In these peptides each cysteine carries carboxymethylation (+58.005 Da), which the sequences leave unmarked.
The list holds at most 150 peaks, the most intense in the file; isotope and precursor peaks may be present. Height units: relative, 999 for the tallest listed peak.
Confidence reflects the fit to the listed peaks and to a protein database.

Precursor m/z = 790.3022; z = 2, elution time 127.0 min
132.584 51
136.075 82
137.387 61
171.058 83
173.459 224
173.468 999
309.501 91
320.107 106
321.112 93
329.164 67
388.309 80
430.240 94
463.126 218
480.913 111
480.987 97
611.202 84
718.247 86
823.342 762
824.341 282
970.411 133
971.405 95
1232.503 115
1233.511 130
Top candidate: CWDFFPAGDCFR (0.90)
Mods: only the fixed ones | Chemical formula: C72H90N16O21S2 | Error: -0.6 ppm | Cleavages seen: 4 of 11 | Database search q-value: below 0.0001 | Order not shown by the fragments: C1-W2, P6-R12
Peak assignments: a2 at 320.107; b3 at 463.126; y7 at 823.342; y7 isotope at 824.341; y8 at 970.411; y8 isotope at 971.405; y10 at 1232.503; y10 isotope at 1233.511

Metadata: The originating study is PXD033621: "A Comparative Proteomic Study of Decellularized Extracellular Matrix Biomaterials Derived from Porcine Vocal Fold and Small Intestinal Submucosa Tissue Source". Taxon: Sus scrofa. Experimental condition: material: vocal fold; treatment: decellularized. Cleavage enzyme: trypsin. The mass spectrometer was Orbitrap Fusion.